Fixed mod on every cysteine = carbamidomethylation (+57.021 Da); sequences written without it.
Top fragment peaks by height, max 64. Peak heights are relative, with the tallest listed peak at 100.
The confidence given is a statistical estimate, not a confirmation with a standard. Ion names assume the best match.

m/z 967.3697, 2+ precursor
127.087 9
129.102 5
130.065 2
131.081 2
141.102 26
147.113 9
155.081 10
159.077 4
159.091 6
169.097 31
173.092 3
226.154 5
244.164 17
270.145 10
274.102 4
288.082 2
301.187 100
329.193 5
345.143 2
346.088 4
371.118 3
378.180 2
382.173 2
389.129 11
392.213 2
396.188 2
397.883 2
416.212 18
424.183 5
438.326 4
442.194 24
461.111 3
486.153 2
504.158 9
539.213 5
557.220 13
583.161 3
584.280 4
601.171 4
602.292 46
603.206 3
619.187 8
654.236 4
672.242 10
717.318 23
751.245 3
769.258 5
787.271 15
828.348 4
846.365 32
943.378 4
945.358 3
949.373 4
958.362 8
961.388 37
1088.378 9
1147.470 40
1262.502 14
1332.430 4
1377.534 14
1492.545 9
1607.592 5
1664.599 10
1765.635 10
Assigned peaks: 147.11 y1 +K, 244.16 y2 +P, 301.19 y3 +G, 416.21 y4 +D, 602.29 y5 +W, 717.32 y6 +D, 846.37 y7 +E, 961.39 y8 +D, 1147.47 y9 +W, 1262.50 y10 +D, 1377.53 y11 +D, 1492.55 y12 +D, 1607.59 y13 +D, 1664.60 y14 +G, 1765.64 y15 +T, 169.10 b2 +PA, 270.15 b3 +T, 442.19 b5 +GD, 557.22 b6 +D, 672.24 b7 +D, 787.27 b8 +D, 1088.38 b10 +WD, 1332.43 b12 +ED, 129.10 y1-H2O, 226.15 y2-H2O, 584.28 y5-H2O, 828.35 y7-H2O, 943.38 y8-H2O, 424.18 b5-H2O, 539.21 b6-H2O, 654.24 b7-H2O, 769.26 b8-H2O, 141.10 a2, 958.36 p-H2O²⁺, 127.09 GP-CO internal, 131.08 TG-CO internal, 155.08 GP internal, 159.08 TG internal, 173.09 AT internal, 274.10 TGD internal, 288.08 GDD internal, 345.14 ATGD internal, 346.09 DDD internal, 389.13 TGDD internal, 159.09 imm(W)
Match: PATGDDDDWDEDWDGPK (high, 99%)
PTMs: none; Molecular formula: C82H108N20O35; Organism: Homo sapiens; Precursor neutral mass: 1932.725 Da; Residues whose order the peaks leave open: P1-A2

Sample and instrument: The material is from Homo sapiens. MS/MS fragmentation: HCD.